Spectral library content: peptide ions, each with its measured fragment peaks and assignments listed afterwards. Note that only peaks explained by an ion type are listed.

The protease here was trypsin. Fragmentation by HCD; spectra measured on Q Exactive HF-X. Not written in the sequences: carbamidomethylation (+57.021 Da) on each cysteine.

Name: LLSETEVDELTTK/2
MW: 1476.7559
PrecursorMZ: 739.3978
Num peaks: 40
129.104 3 y1-18
147.115 5 y1
187.148 3 LT-28 internal
189.090 6 SE-28 internal
199.183 100 a2
201.126 4 LS internal
215.142 6 LT internal
217.085 13 SE internal
227.179 49 b2
231.101 4 ET internal
248.164 7 y2
296.201 5 b3-18
300.124 4 SET-18 internal
312.160 3 LSE-18 internal
314.212 10 b3
318.135 6 SET internal
330.171 4 LSE internal
349.213 11 y3
425.245 5 b4-18
431.218 2 LSET internal
443.258 3 b4
447.178 2 SETE internal
462.299 9 y4
509.267 2 y9-18^2+
518.271 2 y9^2+
526.293 2 b5-18
591.343 10 y5
617.305 10 y11-18^2+
673.848 3 y12-18^2+
706.371 19 y6
730.390 4 parent-18^2+
805.441 21 y7
934.486 20 y8
1017.521 2 y9-18
1035.534 35 y9
1146.560 3 y10-18
1164.578 13 y10
1233.600 7 y11-18
1251.612 75 y11
1364.696 5 y12
Estimated confidence: 99%

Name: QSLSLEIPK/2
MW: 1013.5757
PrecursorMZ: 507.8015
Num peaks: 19
101.073 9 a1
102.057 11 imm(E)
129.104 23 y1-18
130.088 9 y1-17
147.115 26 y1
188.106 7 a2
198.090 7 b2-18
226.158 17 y2-18
244.169 100 y2
330.170 10 SLE internal
357.256 12 y3
399.192 9 b4-17
486.301 13 y4
498.797 48 parent-18^2+
599.384 13 y5
640.339 26 b6-18
686.419 30 y6
753.424 15 b7-18
799.512 6 y7
Estimated confidence: 99%